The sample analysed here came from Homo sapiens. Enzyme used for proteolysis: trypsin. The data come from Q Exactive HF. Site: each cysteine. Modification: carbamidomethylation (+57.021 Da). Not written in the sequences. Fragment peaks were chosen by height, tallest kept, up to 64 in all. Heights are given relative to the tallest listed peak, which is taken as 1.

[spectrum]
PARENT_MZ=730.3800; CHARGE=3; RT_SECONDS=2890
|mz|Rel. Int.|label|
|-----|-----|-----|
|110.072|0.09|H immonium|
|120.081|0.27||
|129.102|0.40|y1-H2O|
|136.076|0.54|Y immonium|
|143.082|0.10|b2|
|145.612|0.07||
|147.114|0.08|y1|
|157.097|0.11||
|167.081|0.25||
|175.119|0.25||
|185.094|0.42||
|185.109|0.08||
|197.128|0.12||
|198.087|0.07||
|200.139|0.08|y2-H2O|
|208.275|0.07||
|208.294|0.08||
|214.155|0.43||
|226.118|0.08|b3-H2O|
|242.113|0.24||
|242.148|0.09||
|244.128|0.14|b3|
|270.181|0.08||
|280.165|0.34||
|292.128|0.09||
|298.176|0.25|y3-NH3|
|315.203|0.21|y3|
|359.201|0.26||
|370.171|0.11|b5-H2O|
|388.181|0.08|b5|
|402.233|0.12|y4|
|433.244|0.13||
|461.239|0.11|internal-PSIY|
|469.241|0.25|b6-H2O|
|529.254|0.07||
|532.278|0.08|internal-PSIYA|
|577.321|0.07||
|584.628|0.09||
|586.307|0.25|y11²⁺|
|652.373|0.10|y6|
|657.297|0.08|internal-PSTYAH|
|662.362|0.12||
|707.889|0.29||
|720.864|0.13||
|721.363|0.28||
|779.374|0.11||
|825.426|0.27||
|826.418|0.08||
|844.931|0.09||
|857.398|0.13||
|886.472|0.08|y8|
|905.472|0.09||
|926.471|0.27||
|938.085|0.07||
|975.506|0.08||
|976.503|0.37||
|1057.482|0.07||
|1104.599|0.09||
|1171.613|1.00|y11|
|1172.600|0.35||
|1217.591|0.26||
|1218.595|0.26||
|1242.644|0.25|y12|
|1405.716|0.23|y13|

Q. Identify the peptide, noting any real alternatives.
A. AATSGVPSIYAPSTYAHLSPAK, probability 0.99

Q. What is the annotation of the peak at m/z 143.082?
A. m/z 143.082 is identified as b2, representing the first 2 residues (AA), charge 1+.

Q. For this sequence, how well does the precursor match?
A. The expected m/z is 730.3794, making the error +0.8 ppm.

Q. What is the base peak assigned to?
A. Ion: y11. m/z: 1171.613. Corresponds to the last 11 residues (PSTYAHLSPAK), charge 1+.

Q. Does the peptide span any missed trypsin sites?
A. The peptide contains none.